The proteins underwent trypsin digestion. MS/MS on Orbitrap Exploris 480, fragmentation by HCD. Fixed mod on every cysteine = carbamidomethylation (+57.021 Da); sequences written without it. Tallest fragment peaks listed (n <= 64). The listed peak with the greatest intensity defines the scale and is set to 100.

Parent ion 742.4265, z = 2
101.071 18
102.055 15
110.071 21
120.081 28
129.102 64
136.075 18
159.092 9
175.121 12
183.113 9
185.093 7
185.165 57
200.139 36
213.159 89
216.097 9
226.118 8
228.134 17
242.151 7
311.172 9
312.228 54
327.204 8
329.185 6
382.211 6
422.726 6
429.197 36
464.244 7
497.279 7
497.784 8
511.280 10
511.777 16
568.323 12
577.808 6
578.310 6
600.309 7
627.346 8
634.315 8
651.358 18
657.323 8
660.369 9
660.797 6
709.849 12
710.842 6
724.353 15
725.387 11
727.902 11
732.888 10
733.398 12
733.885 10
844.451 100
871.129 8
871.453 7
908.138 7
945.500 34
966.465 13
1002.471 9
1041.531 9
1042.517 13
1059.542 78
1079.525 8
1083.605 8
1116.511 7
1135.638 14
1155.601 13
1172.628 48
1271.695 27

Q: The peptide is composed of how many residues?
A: Number of residues: 13.

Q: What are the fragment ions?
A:
175.121 → y(1)
634.315 → y(5)
844.451 → y(7)
422.726 → y(7)^2+
945.500 → y(8)
1059.542 → y(9)
1172.628 → y(10)
1271.695 → y(11)
213.159 → b(2)
312.228 → b(3)
464.244 → y(8)-H2O^2+
1041.531 → y(9)-H2O
1042.517 → y(9)-NH3
1155.601 → y(10)-NH3
577.808 → y(10)-H2O^2+
627.346 → y(11)-H2O^2+
185.165 → a(2)
200.139 → int(IN-CO)
216.097 → int(NT)
228.134 → int(IN)
327.204 → int(VIN)
101.071 → Imm-Q
102.055 → Imm-E
578.310 → y(10)-H2O^2+ iso1

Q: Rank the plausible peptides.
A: VIVINTPLTEQTR (confidence 99%)

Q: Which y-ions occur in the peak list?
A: y1, y5, y7, y8, y9, y10 and y11.